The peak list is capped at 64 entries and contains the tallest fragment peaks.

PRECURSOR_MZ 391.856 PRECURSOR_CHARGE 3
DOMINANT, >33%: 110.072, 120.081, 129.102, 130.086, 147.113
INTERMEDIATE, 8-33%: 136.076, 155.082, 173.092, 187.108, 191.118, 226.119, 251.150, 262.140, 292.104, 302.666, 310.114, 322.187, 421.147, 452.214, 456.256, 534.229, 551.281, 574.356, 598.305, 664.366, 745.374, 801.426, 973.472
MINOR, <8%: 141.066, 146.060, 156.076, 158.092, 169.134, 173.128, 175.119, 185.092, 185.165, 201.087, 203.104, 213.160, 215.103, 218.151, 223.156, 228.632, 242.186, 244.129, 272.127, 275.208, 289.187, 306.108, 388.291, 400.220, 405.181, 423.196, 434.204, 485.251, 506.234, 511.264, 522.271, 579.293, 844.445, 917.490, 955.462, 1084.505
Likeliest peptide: AEGDHLVW(+3.99)DK (0.90)
Modifications: oxidation to kynurenine on W8; Formula: C51H76N14O18; Calculated monoisotopic mass: 1172.5462 Da; Share of listed intensity explained: 45%; Cleavages seen: 7 of 9; Protein match: SUMO-activating enzyme subunit (LOC118272617, A0A2H1V9X0); Organism: Spodoptera frugiperda; Observed mass: 1172.546 Da; Residues the ladder does not order: A1-E2, G3-D4
Explained peaks:
110.07: Imm-H
129.10: y1-H2O
130.09: y1-NH3
147.11: y1
173.09: a2
201.09: b2
244.13: y2-H2O
262.14: y2
310.11: internal GDH
423.20: internal GDHL
434.20: y3-H2O
452.21: y3
551.28: y4
664.37: y5
801.43: y6
955.46: y8-H2O
973.47: y8
1084.51: y9-H2O

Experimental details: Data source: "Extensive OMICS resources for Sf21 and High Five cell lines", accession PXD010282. Species in the dataset: Spodoptera frugiperda and Trichoplusia ni. Sample conditions: strain: Sf21; material: cells; extract: tryptic peptides, high pH reversed-phase prefractionated; method: MaxQuant Andromeda peak list, HCD FTMS. Digestion of the proteins employed trypsin. Where isotope peaks gave a fragment's charge, it was converted to its singly charged m/z.